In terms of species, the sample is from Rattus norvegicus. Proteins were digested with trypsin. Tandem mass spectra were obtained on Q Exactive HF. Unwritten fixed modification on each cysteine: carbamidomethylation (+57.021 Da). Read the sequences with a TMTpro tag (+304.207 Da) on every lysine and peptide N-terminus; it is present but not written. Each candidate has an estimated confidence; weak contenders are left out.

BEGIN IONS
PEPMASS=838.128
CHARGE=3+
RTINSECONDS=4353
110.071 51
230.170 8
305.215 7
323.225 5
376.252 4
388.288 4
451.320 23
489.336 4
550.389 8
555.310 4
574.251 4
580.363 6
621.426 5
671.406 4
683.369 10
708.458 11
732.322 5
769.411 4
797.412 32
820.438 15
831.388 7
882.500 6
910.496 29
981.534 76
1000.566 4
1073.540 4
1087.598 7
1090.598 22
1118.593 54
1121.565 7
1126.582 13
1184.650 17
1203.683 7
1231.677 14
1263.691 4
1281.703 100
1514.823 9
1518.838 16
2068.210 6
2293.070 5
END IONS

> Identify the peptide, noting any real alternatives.
SYQNLAHLPPSYESAVK
Probability correct: 99%

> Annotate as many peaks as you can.
- 1281.703: y9
- 981.534: b6
- 1118.593: b7
- 110.071: imm. H
- 797.412: b4
- 910.496: b5
- 451.320: y1
- 1090.598: a7
- 1184.650: y8
- 1231.677: b8
- 708.458: y4
- 683.369: b3
- 1514.823: y11-NH3
- 550.389: y2
- 1203.683: a8
- 1087.598: y7
- 305.215: whole tag
- 882.500: a5
- 621.426: y3
- 1263.691: y9-H2O
- 1000.566: y6
- 574.251: int(PPSYE)
- 555.310: b2

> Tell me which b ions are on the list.
b2, b3, b4, b5, b6, b7 and b8.